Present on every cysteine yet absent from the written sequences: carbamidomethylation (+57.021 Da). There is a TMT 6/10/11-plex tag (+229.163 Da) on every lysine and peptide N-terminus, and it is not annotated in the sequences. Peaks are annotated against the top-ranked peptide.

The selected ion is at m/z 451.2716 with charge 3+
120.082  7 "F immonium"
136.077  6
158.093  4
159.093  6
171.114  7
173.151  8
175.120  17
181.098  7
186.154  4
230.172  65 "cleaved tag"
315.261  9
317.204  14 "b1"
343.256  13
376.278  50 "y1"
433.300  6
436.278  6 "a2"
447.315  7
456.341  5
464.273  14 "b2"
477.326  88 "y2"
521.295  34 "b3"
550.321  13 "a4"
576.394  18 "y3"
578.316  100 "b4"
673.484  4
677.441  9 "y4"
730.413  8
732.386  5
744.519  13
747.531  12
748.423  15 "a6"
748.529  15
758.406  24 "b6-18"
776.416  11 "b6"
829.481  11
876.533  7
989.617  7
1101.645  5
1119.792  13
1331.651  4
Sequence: SFGGPTVTK
Estimated probability: 0.99
Modified residues: only the fixed ones | Error: +1.2 ppm | Protein match: Chaperonin GroEL (groEL, Q0KDR7) | Location: 43-51 | Organism: Cupriavidus necator | Precursor neutral mass: 1350.793 Da | Order taken from the database: none

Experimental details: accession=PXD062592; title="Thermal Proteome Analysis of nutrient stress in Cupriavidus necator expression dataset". Taxonomy: Cupriavidus necator H16. Experimental condition: strain: H16; material: cells. Digested with trypsin. Instrument for these spectra: Q Exactive. Fragments with a clear isotope pattern were recalculated as singly charged ions.